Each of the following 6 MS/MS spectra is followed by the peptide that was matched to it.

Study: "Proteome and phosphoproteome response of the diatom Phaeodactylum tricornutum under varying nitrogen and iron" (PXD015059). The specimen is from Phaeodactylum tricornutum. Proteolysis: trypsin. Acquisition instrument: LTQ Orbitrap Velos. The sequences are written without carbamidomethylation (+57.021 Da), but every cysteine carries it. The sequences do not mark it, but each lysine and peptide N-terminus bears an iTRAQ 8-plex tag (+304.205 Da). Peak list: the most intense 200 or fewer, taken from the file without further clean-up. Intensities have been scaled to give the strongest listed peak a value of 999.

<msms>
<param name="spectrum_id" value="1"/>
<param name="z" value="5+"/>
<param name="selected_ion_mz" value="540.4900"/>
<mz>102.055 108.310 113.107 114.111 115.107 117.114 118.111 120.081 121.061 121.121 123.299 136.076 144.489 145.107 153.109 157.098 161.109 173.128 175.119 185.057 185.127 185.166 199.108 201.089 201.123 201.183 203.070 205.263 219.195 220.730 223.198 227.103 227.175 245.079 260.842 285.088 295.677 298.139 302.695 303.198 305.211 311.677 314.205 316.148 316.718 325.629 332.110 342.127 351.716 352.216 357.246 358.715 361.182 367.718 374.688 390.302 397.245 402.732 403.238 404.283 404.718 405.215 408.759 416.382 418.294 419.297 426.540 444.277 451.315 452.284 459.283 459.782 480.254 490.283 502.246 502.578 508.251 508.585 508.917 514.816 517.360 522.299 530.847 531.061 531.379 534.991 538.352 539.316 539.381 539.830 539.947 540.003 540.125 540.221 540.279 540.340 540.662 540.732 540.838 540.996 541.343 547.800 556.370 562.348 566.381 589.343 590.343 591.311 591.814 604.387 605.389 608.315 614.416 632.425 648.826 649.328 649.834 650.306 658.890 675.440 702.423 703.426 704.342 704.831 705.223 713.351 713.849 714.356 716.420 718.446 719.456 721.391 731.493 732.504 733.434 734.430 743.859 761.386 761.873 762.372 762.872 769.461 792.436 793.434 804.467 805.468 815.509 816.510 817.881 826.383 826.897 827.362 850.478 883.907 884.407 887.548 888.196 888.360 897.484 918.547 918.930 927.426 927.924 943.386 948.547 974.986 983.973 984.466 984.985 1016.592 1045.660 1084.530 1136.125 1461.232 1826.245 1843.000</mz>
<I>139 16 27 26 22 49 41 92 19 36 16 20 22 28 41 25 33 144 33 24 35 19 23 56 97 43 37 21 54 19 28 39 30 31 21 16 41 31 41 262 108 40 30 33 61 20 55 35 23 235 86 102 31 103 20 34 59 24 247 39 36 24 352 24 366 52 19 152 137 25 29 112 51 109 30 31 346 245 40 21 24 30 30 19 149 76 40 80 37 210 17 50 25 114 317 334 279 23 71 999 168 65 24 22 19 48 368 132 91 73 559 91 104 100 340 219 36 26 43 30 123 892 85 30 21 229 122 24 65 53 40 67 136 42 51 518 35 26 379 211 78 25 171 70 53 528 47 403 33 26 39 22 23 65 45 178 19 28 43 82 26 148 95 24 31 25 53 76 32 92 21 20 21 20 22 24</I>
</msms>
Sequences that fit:
1. LITVLSDEPEDSDWKGER selected as M+1	99%
Annotation: 102.06 is imm E | 113.11 is tag reporter | 114.11 is tag reporter | 115.11 is tag reporter | 117.11 is tag reporter | 118.11 is tag reporter | 121.12 is tag reporter | 175.12 is y1 | 298.14 is internal LSD-H2O | 305.21 is intact tag | 314.21 is internal ITV | 316.15 is internal LSD | 332.11 is internal SDE | 342.13 is internal DEP | 361.18 is y3 | 390.30 is a1 | 397.25 is y4(2+) | 418.29 is b1 | 419.30 is b1 M+1 | 490.28 is y5(2+) | 508.25 is y10(3+) | 508.59 is y10(3+) M+1 | 508.92 is y10(3+) M+2 | 531.38 is b2 | 547.80 is y6(2+) | 591.31 is y7(2+) | 591.81 is y7(2+) M+1 | 614.42 is b3-H2O | 632.43 is b3 | 648.83 is y8(2+) | 649.33 is y8(2+) M+1 | 649.83 is y8(2+) M+2 | 704.34 is y9-H2O(2+) | 704.83 is y9-NH3(2+) | 713.35 is y9(2+) | 713.85 is y9(2+) M+1 | 714.36 is y9(2+) M+2 | 731.49 is b4 | 761.87 is y10(2+) | 762.37 is y10(2+) M+1 | 762.87 is y10(2+) M+2 | 817.88 is y11-NH3(2+) | 826.38 is y11(2+) | 883.91 is y12(2+) | 884.41 is y12(2+) M+1 | 927.43 is y13(2+) | 927.92 is y13(2+) M+1 | 983.97 is y14(2+) | 984.47 is y14(2+) M+1

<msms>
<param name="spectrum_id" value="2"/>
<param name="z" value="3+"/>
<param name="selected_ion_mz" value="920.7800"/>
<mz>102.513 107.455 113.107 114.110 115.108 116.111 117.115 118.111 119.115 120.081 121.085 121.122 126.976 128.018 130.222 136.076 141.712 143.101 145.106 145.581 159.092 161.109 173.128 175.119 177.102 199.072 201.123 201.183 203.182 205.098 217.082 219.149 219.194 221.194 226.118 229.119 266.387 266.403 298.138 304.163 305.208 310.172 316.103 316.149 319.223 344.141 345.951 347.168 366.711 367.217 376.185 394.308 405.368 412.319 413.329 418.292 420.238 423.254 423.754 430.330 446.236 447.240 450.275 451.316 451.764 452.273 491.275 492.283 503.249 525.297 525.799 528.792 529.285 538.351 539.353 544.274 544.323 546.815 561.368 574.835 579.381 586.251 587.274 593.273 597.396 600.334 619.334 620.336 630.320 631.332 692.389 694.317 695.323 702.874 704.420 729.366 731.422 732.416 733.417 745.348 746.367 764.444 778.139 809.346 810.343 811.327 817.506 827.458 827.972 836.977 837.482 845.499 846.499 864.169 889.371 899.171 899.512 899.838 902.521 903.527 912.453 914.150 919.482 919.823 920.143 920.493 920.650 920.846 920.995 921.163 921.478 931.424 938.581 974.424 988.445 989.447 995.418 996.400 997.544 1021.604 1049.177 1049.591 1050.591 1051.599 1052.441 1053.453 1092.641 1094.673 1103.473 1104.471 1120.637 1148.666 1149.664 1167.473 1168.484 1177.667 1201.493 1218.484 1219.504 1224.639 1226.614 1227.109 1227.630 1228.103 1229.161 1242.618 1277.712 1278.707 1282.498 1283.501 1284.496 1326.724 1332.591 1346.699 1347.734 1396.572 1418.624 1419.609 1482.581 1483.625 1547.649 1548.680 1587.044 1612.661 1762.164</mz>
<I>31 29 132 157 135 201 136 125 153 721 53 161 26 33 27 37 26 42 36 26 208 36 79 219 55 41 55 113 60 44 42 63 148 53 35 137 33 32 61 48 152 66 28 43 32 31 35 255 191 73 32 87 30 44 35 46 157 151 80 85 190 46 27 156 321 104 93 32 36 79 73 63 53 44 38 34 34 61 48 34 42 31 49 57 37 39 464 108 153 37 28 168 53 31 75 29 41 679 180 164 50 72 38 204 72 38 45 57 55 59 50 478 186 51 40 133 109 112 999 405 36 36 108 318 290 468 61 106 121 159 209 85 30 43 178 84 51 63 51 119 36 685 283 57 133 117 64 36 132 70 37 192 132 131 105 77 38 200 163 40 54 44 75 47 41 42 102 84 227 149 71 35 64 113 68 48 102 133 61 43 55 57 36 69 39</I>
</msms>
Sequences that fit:
1. DAQLLGFVESLDDGWDTM[+15.9949]VGDR selected as M+1	99%
Annotation: 113.11 is tag reporter | 114.11 is tag reporter | 115.11 is tag reporter | 116.11 is tag reporter | 117.12 is tag reporter | 118.11 is tag reporter | 119.12 is tag reporter | 121.12 is tag reporter | 159.09 is imm W | 173.13 is internal SL-CO | 175.12 is y1 | 177.10 is internal GF-CO | 199.07 is internal ES-H2O | 201.12 is internal SL | 205.10 is internal GF | 217.08 is internal ES | 229.12 is internal VE | 298.14 is internal VES-H2O | 304.16 is internal GFV | 316.15 is internal VES | 347.17 is y3 | 376.19 is internal FVE | 420.24 is b1 | 446.24 is y4 | 447.24 is y4 M+1 | 491.28 is b2 | 492.28 is b2 M+1 | 593.27 is y5 | 619.33 is b3 | 620.34 is b3 M+1 | 630.32 is y6-CH4SO | 694.32 is y6 | 695.32 is y6 M+1 | 704.42 is a4 | 732.42 is b4 | 733.42 is b4 M+1 | 745.35 is y7-CH4SO | 809.35 is y7 | 810.34 is y7 M+1 | 817.51 is a5 | 845.50 is b5 | 846.50 is b5 M+1 | 902.52 is b6 | 903.53 is b6 M+1 | 931.42 is y8-CH4SO | 988.45 is y9-CH4SO | 989.45 is y9-CH4SO M+1 | 995.42 is y8 | 1049.59 is b7 | 1050.59 is b7 M+1 | 1051.60 is b7 M+2 | 1052.44 is y9 | 1053.45 is y9 M+1 | 1103.47 is y10-CH4SO | 1104.47 is y10-CH4SO M+1 | 1148.67 is b8 | 1149.66 is b8 M+1 | 1167.47 is y10 | 1168.48 is y10 M+1 | 1277.71 is b9 | 1278.71 is b9 M+1 | 1282.50 is y11 | 1283.50 is y11 M+1 | 1284.50 is y11 M+2 | 1418.62 is y13-CH4SO | 1547.65 is y14-CH4SO

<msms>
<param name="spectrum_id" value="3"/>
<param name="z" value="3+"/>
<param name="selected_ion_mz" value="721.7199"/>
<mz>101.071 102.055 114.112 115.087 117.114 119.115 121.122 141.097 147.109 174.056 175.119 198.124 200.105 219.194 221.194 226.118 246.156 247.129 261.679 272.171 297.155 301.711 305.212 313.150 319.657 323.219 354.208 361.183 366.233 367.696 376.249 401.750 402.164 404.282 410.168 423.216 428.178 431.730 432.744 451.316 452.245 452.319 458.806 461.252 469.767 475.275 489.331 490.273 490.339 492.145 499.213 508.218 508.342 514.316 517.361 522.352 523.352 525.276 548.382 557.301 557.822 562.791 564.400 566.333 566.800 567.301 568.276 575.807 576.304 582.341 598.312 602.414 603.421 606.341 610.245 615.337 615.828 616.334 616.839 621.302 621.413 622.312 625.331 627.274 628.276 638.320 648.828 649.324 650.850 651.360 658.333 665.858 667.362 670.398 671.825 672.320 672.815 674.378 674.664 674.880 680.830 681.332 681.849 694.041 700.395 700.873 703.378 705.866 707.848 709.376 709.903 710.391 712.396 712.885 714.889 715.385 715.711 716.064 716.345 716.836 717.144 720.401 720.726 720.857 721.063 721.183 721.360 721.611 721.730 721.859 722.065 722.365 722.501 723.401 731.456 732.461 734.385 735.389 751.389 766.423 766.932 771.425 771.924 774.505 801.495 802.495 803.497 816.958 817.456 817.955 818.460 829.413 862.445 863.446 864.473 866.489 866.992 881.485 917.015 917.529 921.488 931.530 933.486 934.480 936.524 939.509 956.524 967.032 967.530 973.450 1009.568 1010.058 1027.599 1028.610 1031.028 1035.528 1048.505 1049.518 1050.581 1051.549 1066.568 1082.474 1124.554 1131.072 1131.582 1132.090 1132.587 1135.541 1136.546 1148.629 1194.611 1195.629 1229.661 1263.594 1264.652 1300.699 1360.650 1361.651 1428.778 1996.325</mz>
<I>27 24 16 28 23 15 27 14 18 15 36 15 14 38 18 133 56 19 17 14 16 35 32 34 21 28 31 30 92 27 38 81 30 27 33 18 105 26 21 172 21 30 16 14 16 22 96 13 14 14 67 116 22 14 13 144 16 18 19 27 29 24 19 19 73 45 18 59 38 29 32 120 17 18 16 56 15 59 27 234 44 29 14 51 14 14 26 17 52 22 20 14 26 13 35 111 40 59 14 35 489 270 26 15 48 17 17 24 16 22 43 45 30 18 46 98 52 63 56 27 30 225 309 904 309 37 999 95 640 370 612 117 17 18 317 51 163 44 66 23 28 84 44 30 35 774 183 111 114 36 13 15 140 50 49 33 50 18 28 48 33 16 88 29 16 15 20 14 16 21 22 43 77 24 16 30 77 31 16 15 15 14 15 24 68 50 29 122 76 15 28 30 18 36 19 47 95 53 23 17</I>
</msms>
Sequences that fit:
1. ALLEAPQSDAQLIM[+15.9949]DAR selected as M+1	99%
Annotation: 101.07 is imm Q | 102.06 is imm E | 114.11 is tag reporter | 117.11 is tag reporter | 119.12 is tag reporter | 121.12 is tag reporter | 175.12 is y1 | 198.12 is internal PQ-CO | 226.12 is internal PQ | 246.16 is y2 | 297.16 is internal APQ | 305.21 is intact tag | 313.15 is internal PQS | 361.18 is y3 | 367.70 is y6(2+) | 376.25 is b1 | 402.16 is internal QSDA | 423.22 is y7-NH3(2+) | 428.18 is internal PQSD | 431.73 is y7(2+) | 489.33 is b2 | 490.34 is b2 M+1 | 499.21 is internal PQSDA | 508.22 is y4 | 557.30 is y5-CH4SO | 568.28 is y10(2+) | 602.41 is b3 | 603.42 is b3 M+1 | 621.30 is y5 | 627.27 is internal PQSDAQ | 628.28 is internal PQSDAQ M+1 | 648.83 is y12-CH4SO(2+) | 649.32 is y12-CH4SO(2+) M+1 | 671.83 is y12-H2O(2+) | 672.32 is y12-NH3(2+) | 680.83 is y12(2+) | 681.33 is y12(2+) M+1 | 715.39 is p-H2O(3+) | 716.35 is y13(2+) | 731.46 is b4 | 732.46 is b4 M+1 | 734.39 is y6 | 735.39 is y6 M+1 | 774.51 is a5 | 802.50 is b5 | 803.50 is b5 M+1 | 862.45 is y7 | 863.45 is y7 M+1 | 933.49 is y8 | 1027.60 is b7 | 1028.61 is b7 M+1 | 1048.51 is y9 | 1135.54 is y10 | 1136.55 is y10 M+1 | 1229.66 is b9 | 1263.59 is y11 | 1300.70 is b10 | 1360.65 is y12 | 1361.65 is y12 M+1 | 1428.78 is b11

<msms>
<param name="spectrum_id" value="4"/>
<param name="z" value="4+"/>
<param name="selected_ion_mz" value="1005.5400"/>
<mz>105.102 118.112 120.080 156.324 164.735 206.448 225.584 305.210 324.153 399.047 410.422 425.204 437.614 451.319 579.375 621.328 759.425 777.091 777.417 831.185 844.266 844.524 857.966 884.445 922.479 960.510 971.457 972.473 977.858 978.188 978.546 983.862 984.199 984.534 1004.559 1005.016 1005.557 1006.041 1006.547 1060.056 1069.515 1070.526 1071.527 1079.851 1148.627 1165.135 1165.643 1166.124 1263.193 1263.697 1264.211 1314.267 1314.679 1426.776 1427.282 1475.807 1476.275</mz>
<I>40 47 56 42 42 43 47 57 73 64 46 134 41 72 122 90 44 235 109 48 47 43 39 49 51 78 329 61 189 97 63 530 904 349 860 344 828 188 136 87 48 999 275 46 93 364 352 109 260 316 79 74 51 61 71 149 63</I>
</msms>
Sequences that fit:
1. SSTFEDVPPETPVPLTVDEIQSVVADFVHGAK	90%
Annotation: 118.11 is tag reporter | 305.21 is intact tag | 324.15 is internal PPE | 425.20 is internal PPET | 451.32 is y1 | 579.38 is y3 | 777.09 is y19(3+) | 971.46 is b6 | 983.86 is y25(3+) | 984.20 is y25(3+) M+1 | 984.53 is y25(3+) M+2 | 1060.06 is y17(2+) | 1070.53 is b7 | 1071.53 is b7 M+1 | 1148.63 is y8 | 1165.14 is y19(2+) | 1165.64 is y19(2+) M+1 | 1263.19 is y21(2+) | 1263.70 is y21(2+) M+1 | 1426.78 is y24(2+) | 1427.28 is y24(2+) M+1

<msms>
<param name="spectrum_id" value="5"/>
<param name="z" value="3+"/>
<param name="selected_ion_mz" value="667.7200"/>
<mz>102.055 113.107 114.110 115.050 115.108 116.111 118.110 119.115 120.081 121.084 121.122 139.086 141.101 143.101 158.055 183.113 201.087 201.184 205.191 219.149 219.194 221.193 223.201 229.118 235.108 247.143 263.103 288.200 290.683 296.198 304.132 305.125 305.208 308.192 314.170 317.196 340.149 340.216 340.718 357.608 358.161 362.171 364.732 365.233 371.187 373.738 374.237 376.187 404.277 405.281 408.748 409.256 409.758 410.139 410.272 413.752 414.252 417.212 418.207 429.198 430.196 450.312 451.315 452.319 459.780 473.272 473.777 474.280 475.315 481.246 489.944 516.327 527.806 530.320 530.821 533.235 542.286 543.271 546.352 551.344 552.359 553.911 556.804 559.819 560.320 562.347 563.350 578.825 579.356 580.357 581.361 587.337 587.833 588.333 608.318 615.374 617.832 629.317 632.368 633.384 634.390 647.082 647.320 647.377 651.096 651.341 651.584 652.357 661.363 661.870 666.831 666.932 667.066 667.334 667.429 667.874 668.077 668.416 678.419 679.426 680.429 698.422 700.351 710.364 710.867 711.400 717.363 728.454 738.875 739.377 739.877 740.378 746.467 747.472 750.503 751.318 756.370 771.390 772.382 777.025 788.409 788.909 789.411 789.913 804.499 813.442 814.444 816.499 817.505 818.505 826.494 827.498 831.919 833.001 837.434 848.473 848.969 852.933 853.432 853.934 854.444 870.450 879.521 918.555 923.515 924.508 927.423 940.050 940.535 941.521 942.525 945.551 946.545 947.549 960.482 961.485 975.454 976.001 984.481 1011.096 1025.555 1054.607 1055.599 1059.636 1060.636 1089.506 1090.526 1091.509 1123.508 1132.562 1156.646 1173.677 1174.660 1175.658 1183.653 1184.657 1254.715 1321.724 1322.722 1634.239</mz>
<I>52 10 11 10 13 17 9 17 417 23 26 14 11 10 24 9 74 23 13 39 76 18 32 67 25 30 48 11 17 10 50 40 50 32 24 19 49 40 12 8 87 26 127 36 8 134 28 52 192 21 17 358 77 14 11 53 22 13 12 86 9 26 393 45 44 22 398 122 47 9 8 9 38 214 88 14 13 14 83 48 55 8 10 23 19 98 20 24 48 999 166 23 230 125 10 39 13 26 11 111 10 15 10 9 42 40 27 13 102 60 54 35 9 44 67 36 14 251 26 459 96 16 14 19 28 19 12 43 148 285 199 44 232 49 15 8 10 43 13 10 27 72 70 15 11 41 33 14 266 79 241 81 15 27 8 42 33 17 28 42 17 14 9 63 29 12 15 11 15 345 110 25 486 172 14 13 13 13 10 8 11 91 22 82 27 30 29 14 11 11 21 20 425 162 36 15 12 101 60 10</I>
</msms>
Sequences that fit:
1. VAASLAELDFVEK selected as M+1	99%
Annotation: 102.06 is imm E | 113.11 is tag reporter | 114.11 is tag reporter | 115.11 is tag reporter | 116.11 is tag reporter | 118.11 is tag reporter | 119.12 is tag reporter | 121.12 is tag reporter | 201.09 is internal AE | 219.15 is internal FV-CO | 229.12 is internal LD | 235.11 is internal DF-CO | 247.14 is internal FV | 263.10 is internal DF | 290.68 is y2(2+) | 314.17 is internal LAE | 340.15 is internal ELD-H2O | 340.22 is y3(2+) | 340.72 is y3(2+) M+1 | 358.16 is internal ELD | 362.17 is internal DFV | 376.19 is internal LDF | 404.28 is b1 | 405.28 is b1 M+1 | 413.75 is y4(2+) | 414.25 is y4(2+) M+1 | 429.20 is internal AELD | 451.32 is y1 | 452.32 is y1 M+1 | 475.32 is b2 | 527.81 is y6(2+) | 546.35 is b3 | 562.35 is y2-H2O | 563.35 is y2-H2O M+1 | 580.36 is y2 | 581.36 is y2 M+1 | 615.37 is b4-H2O | 633.38 is b4 | 634.39 is b4 M+1 | 679.43 is y3 | 680.43 is y3 M+1 | 728.45 is b5-H2O | 746.47 is b5 | 747.47 is b5 M+1 | 817.51 is b6 | 818.51 is b6 M+1 | 826.49 is y4 | 827.50 is y4 M+1 | 918.56 is a7 | 923.52 is y5-H2O | 941.52 is y5 | 942.53 is y5 M+1 | 946.55 is b7 | 947.55 is b7 M+1 | 1054.61 is y6 | 1059.64 is b8 | 1060.64 is b8 M+1 | 1156.65 is b9-H2O | 1174.66 is b9 | 1175.66 is b9 M+1 | 1183.65 is y7 | 1184.66 is y7 M+1 | 1321.72 is b10 | 1322.72 is b10 M+1

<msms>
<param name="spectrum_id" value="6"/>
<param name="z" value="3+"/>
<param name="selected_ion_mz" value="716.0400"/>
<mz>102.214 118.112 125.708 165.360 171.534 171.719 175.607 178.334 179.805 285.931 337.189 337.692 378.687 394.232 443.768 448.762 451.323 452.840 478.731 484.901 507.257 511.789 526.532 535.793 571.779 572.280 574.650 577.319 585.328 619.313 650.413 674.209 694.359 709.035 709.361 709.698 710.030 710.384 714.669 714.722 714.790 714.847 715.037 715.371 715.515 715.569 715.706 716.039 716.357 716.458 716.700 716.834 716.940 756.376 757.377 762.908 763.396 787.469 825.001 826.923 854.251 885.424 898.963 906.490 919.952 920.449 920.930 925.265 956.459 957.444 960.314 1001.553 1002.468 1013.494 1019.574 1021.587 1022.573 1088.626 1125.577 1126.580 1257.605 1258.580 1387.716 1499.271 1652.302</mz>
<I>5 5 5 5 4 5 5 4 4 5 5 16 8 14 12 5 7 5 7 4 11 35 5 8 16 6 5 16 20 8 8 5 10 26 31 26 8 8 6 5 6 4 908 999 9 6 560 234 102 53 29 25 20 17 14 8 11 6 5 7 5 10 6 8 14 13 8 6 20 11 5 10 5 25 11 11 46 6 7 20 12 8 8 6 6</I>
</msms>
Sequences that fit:
1. TGNPLVDSVAEHQAASSR selected as M+3	99%
Annotation: 118.11 is tag reporter | 378.69 is y7(2+) | 478.73 is y9(2+) | 571.78 is y11(2+) | 572.28 is y11(2+) M+1 | 577.32 is b3 | 619.31 is y6 | 709.04 is p-H2O(3+) | 715.04 is p(3+) | 715.37 is p(3+) M+1 | 715.71 is p(3+) M+2 | 716.04 is p(3+) M+3 | 756.38 is y7 | 757.38 is y7 M+1 | 762.91 is b12(2+) | 787.47 is b5 | 826.92 is b13(2+) | 885.42 is y8 | 956.46 is y9 | 1001.55 is b7 | 1257.61 is y12 | 1387.72 is b11